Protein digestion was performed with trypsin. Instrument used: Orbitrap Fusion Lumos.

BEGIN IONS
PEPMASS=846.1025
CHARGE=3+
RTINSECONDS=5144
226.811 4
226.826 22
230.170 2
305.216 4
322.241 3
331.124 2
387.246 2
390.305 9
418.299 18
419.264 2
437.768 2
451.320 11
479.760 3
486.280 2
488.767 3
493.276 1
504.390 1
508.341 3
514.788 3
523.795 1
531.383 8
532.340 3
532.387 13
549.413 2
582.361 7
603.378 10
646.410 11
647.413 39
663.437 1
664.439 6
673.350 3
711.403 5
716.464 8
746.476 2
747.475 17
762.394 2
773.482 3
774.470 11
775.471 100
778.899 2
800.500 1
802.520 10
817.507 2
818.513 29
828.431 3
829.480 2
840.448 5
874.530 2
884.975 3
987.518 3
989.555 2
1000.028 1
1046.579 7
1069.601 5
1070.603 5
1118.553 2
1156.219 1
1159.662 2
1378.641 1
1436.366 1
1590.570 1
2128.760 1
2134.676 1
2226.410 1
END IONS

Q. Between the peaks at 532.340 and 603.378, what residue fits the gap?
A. Subtraction gives 71.038, which matches the residue mass of alanine (A) (71.037).

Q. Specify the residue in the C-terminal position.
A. Lysine, K.

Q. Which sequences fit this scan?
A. [+304.2071]-NLALGTDGIGSDMFEEMK[+304.2071]
Assignment confidence: 99%

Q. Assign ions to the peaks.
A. 451.320 -> y1, 603.378 -> b3, 716.464 -> b4, 582.361 -> y2, 1046.579 -> b8, 840.448 -> y4, 711.403 -> y3, 305.216 -> tag ion, 987.518 -> y5, 532.340 -> b2, 773.482 -> b5, 1159.662 -> b9, 989.555 -> b7, 874.530 -> b6, 1118.553 -> y6

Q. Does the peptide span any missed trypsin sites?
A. None were missed.

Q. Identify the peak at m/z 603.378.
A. Peak at m/z 603.378, assigned b3: the first 3 residues (NLA), charge 1+.

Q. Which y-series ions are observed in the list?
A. y1, y2, y3, y4, y5 and y6.

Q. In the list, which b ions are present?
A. b2, b3, b4, b5, b6, b7, b8 and b9.